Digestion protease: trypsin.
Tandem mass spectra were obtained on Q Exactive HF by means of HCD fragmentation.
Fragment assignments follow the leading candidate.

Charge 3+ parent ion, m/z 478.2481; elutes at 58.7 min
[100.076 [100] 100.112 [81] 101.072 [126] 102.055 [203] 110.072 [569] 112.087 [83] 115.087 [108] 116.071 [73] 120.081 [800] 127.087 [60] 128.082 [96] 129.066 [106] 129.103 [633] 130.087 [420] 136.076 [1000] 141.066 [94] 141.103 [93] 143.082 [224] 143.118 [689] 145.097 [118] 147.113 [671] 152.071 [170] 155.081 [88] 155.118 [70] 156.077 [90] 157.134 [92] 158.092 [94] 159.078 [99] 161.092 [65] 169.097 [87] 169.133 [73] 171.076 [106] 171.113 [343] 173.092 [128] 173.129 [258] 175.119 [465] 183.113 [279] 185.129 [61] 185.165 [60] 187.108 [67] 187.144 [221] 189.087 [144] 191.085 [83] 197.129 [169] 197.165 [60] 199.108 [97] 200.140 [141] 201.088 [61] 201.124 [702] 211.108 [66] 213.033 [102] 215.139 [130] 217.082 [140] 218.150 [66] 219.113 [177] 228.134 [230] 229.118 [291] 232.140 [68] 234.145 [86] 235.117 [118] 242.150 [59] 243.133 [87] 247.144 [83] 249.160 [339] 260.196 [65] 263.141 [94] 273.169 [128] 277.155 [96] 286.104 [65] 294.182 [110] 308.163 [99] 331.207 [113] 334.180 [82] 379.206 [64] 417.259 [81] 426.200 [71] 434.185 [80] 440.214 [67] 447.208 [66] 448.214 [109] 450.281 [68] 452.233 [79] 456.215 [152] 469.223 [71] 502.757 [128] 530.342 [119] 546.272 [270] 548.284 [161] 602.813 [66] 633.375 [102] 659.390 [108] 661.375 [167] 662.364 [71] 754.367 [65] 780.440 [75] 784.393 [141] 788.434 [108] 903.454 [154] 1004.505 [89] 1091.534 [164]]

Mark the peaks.
- a2, 201.124
- y1, 175.119
- b2, 229.118
- y9^2, 546.272
- imm(E), 102.055
- y9, 1091.534
- y7, 903.454
- y8^2, 502.757
- y4, 530.342
- y6, 788.434
- y5, 659.390
- y1-17, 158.092
- y8, 1004.505
- imm(R-17), 112.087
- y3, 417.259
- y7^2, 452.233
- y10^2, 602.813
- b2-18, 211.108

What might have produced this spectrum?
LDISTDEEINKR
Match probability: 0.99

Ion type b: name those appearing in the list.
b2.

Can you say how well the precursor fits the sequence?
The error is +1.3 ppm relative to the theoretical m/z of 478.2475.